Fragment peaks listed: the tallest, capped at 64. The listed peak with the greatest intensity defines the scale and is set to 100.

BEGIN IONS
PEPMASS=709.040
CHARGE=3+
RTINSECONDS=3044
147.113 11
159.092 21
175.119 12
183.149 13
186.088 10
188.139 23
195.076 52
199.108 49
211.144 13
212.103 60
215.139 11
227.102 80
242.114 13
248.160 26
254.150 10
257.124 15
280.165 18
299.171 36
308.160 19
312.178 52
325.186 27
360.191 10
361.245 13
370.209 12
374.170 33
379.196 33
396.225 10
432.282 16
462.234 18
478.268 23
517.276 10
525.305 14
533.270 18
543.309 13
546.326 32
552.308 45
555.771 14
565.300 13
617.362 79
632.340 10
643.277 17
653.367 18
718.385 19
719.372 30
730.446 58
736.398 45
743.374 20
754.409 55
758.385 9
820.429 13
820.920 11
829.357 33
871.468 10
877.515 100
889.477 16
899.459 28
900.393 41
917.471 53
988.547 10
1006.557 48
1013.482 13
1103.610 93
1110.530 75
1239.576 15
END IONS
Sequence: (cam)-QMLAVSATYPEFLANALTK (moderate) or QM(cam)LAVSATYPEFLANALTK (very weak)
Localization is not certain.
Observed mass: 2124.098 Da
Ion assignments (top candidate): y1 147.113, b1 186.088, y2 248.160, internal ANA 257.124, internal LAN 299.171, y3 361.245, internal LANA 370.209, internal PEF 374.170, y4 432.282, y5 546.326, y10^2+ 552.308, y6 617.362, y7 730.446, b7 758.385, y8 877.515, y9-18 988.547, y9 1006.557, y10 1103.610

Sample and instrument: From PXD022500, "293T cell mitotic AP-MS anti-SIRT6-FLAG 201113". The sample under study is from Homo sapiens. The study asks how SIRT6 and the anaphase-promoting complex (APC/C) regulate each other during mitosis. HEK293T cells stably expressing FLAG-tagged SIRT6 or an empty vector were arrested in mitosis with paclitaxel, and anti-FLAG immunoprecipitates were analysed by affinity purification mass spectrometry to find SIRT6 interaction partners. Conditions of this sample: strain: HEK293T; material: cells; treatment: paclitaxel (mitotic arrest); time: mitosis; medium: DMEM with 10% fetal bovine serum; extract: anti-FLAG immunoprecipitation, in-gel digest. The peptides result from digestion with trypsin. Spectra were recorded on Q Exactive HF using HCD fragmentation.